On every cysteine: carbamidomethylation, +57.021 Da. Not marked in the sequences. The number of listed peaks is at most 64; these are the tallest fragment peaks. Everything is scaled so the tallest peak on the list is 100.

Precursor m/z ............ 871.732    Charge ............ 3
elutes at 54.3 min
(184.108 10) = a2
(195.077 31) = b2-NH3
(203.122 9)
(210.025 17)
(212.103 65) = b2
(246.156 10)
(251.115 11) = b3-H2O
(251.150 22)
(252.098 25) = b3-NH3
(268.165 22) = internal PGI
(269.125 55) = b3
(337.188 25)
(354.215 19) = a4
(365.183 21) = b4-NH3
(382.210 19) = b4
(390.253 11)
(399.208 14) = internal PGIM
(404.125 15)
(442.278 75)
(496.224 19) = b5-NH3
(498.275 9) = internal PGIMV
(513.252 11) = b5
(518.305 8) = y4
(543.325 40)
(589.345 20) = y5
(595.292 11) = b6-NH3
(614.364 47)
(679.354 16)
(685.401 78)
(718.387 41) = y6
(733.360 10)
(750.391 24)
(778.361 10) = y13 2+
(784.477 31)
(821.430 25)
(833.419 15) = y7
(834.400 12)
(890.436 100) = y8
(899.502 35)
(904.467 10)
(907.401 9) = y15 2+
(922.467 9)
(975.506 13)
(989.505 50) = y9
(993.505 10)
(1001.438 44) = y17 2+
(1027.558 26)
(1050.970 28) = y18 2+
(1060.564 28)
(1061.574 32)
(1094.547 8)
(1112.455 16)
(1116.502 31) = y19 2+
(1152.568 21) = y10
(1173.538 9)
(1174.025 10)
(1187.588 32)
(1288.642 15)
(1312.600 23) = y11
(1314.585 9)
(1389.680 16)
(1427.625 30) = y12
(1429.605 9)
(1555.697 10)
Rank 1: NPGIMVGMEEKDCYVGDEAQSKR, 99%
Mods: only the fixed ones
Elemental formula: C107H173N31O39S3
Matched intensity: 50%
Bond coverage: 16 of 22
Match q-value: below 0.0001
Protein's organism: Toxoplasma gondii
Precursor neutral mass: 2612.174 Da
Residues the ladder does not order: N1-P2, G7-M8, Q20-R23

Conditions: This sample is of Toxoplasma gondii RH origin. Conditions of this sample: strain: RH; material: tachyzoites (purified from human foreskin fibroblasts); treatment: biotin 160 µM; time: 18 h; medium: D10 medium on human foreskin fibroblasts; extract: streptavidin pull-down of biotinylated proteins, on-bead trypsin digest. Cleavage enzyme: trypsin. Mass spectrometer: Q Exactive.